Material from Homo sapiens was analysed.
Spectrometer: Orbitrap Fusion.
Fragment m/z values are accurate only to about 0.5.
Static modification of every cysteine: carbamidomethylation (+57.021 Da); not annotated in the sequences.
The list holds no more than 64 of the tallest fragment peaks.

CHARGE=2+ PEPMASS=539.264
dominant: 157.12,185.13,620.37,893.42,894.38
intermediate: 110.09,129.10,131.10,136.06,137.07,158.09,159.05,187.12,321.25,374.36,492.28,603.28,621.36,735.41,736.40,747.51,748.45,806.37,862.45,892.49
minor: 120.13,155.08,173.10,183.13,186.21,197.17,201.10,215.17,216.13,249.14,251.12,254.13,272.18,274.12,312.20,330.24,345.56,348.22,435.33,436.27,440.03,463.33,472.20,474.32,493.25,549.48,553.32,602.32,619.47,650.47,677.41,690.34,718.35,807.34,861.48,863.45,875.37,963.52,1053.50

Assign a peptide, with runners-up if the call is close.
1) ALSADQGSYR(+10) (0.99)

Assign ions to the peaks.
mz,ion
136.06,imm(Y)
157.12,a2
185.13,y1 or b2
254.13,b3-H2O
272.18,b3
330.24,y2-H2O
348.22,y2
435.33,y3
474.32,y4-H2O
492.28,y4
493.25,y4 isotope
602.32,y5-H2O
603.28,y5-NH3
620.37,y5
621.36,y5 isotope
718.35,y6-NH3
735.41,y6
736.40,y6 isotope
806.37,y7
807.34,y7 isotope
875.37,b9-H2O or y8-H2O
893.42,y8
894.38,y8 isotope